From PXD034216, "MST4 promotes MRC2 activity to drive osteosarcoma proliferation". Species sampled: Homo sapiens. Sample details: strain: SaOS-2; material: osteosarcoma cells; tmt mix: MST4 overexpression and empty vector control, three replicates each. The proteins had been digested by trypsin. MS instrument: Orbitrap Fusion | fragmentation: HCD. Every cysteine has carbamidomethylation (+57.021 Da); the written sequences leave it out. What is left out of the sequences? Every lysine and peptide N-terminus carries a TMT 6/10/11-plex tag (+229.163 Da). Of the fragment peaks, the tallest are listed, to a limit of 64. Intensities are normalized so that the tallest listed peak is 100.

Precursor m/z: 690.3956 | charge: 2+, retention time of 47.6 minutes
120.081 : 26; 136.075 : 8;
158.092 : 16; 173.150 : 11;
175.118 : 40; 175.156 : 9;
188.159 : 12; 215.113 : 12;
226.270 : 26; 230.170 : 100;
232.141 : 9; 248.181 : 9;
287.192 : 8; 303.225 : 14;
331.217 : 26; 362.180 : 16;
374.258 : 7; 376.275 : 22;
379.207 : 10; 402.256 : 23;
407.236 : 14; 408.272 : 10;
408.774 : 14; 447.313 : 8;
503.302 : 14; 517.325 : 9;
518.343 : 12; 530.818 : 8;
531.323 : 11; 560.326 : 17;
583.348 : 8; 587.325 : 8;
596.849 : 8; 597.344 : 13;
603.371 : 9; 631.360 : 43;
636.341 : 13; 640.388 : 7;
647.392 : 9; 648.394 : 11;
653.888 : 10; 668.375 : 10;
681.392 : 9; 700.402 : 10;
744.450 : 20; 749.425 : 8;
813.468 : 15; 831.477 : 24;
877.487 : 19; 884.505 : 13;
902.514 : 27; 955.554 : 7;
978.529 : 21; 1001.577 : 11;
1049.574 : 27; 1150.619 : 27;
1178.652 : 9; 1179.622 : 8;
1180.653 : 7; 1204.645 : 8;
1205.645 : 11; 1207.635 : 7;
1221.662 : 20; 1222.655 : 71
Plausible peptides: {"TATGAISAVFGR": "very strong, 99%"}
Modified residues: only the fixed ones; Elemental formula: C58[13C]4H103N16[15N]O18; Precursor mass error: -0.4 ppm; Matched intensity: 55%; Bonds covered: 11 of 11; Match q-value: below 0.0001; From protein: Transformation/transcription domain-associated protein (TRRAP, Q9Y4A5); Protein's organism: Homo sapiens; Neutral mass: 1378.777 Da
Peaks accounted for:
- 120.081: Imm-F
- 158.092: y1-NH3
- 175.118: y1
- 215.113: y2-NH3
- 230.170: whole tag
- 232.141: y2
- 303.225: a1
- 331.217: b1
- 362.180: y3-NH3
- 374.258: a2
- 379.207: y3
- 402.256: b2
- 503.302: b3
- 560.326: b4
- 631.360: b5
- 636.341: y6
- 681.392: precursor-H2O^2
- 744.450: b6
- 749.425: y7
- 813.468: b7-H2O
- 831.477: b7
- 877.487: y9
- 884.505: b8-H2O
- 902.514: b8
- 978.529: y10
- 1001.577: b9
- 1049.574: y11